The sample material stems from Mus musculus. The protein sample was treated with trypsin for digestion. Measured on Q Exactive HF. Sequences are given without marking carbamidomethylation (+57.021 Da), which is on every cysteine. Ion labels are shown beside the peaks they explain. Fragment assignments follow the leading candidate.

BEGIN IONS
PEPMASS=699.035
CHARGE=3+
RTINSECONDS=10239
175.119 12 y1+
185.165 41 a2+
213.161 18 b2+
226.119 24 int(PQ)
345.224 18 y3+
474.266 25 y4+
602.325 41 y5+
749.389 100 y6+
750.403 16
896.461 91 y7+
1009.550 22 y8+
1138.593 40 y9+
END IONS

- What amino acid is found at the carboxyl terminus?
  Arginine (R).

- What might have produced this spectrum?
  {"LVSSPQTIMELFFQEVAR": "99%"}

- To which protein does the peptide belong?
  Nuclear pore complex protein Nup160 (Nup160, Q9Z0W3), residues 781 to 798.

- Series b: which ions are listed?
  b2.

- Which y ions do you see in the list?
  y1, y3, y4, y5, y6, y7, y8 and y9.

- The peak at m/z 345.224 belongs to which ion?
  Identity of m/z 345.224: y3+ - the last 3 residues (VAR), charge 1+.